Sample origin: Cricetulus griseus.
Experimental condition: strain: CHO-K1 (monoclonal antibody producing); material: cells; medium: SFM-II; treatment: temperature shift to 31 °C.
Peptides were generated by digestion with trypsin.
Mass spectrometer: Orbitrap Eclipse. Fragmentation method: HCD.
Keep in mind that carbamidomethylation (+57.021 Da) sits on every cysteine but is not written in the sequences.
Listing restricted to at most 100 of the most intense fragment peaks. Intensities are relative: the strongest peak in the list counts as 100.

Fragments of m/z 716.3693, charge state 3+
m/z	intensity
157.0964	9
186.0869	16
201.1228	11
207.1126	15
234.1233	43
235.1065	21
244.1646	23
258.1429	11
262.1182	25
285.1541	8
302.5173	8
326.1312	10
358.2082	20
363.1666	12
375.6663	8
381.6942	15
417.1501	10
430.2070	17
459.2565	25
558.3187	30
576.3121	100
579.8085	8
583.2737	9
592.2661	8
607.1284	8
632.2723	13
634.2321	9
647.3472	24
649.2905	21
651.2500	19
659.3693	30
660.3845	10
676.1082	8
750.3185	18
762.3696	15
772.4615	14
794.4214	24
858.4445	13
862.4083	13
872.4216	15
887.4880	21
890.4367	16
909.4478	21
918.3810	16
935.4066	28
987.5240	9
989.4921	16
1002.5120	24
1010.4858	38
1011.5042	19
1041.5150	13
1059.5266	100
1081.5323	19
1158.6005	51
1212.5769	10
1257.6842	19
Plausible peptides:
* NFTASAGIQVVGDDLTVTNPK (prob. 99%)
Bond coverage: 16 of 20
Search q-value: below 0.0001
Residues the ladder does not order: N1-F2, A4-A6, P20-K21
What each peak is: [(157.0964, "internal VG"), (201.1228, "internal TV"), (234.1233, "a2"), (244.1646, "y2"), (262.1182, "b2"), (358.2082, "y3"), (363.1666, "b3"), (459.2565, "y4"), (558.3187, "y5"), (579.8085, "y11²⁺"), (592.2661, "b6"), (632.2723, "b7-NH3"), (649.2905, "b7"), (659.3693, "y6"), (762.3696, "b8"), (772.4615, "y7"), (872.4216, "b9-H2O"), (887.4880, "y8"), (890.4367, "b9"), (989.4921, "b10"), (1002.5120, "y9"), (1041.5150, "y10-H2O"), (1059.5266, "y10"), (1158.6005, "y11"), (1257.6842, "y12")]
Probable co-eluting peptide: YAACNAVGQMATDFAPGFQK, charge 3, m/z 716.32; its peaks: b2 235.1065, y5 576.3121, y6 647.3472, b7 750.3185, y7 794.4214, y8 909.4478, b9 935.4066, y10 1081.5323, y11 1212.5769